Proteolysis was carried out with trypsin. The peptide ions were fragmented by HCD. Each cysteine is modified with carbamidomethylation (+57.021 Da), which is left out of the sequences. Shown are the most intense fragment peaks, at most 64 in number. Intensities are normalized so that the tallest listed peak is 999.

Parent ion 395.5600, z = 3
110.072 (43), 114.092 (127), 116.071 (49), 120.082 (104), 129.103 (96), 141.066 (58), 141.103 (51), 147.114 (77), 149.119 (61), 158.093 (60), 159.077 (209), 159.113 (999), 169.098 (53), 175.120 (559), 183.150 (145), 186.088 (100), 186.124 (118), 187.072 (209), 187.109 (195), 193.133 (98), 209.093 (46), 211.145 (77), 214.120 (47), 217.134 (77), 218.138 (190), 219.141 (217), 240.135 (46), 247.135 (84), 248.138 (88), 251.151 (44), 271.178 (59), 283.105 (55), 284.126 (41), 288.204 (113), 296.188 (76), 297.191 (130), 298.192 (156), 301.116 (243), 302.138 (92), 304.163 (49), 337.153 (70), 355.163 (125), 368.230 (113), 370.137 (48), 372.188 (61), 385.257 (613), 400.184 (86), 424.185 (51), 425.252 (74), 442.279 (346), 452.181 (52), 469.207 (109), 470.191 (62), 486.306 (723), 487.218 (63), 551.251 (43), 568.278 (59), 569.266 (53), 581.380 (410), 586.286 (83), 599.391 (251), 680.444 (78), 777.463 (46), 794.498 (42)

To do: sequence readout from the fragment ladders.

Precursor record: m/z 395.5600 | charge 3+ | neutral mass 1183.658 Da.

y fragments, read from the C-terminus, starting with one water and one proton (19.018):
y1 175.120: +156.102 = R
y2 288.204: +113.084 = L/I
y3 385.257: +97.053 = P
y4 486.306: +101.049 = T
y5 599.391: +113.085 = L/I
Remainder from the last y ion to MH+: 585.27 = a gap, left open

b ladder (N-terminus first), start = proton (1.007):
b2 187.109: +186.102 = a gap that could be S + V
b3 302.138: +115.029 = D
b5 487.218: +185.080 = a gap that could be A + N, or G + Q
b6 586.286: +99.068 = V

The steps fix [186.102]D[185.080]VLTPLR, where a mass stands for residues that they leave open. Read L as L or I.

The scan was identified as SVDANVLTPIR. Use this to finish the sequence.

- SV: calculated 186.100, observed 186.102
- AN: calculated 185.080, observed 185.080
The whole peptide comes to 1183.656 Da, against 1183.658 measured.

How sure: 99%
Marked peaks: {"158.093": "y1-NH3", "159.077": "internal DA-CO", "159.113": "a2", "169.098": "b2-H2O", "175.120": "y1", "183.150": "internal PI-CO", "186.088": "internal AN", "186.124": "internal NV-CO", "187.072": "internal DA", "187.109": "b2", "193.133": "y3²⁺", "211.145": "internal PI", "214.120": "internal NV", "271.178": "y2-NH3", "284.126": "b3-H2O", "288.204": "y2", "301.116": "internal DAN", "302.138": "b3", "355.163": "b4-H2O", "368.230": "y3-NH3", "385.257": "y3", "400.184": "internal VDAN", "442.279": "y8²⁺", "469.207": "b5-H2O", "470.191": "b5-NH3", "486.306": "y4", "487.218": "b5", "568.278": "b6-H2O", "569.266": "b6-NH3", "581.380": "y5-H2O", "586.286": "b6", "599.391": "y5", "680.444": "y6-H2O", "794.498": "y7-H2O"}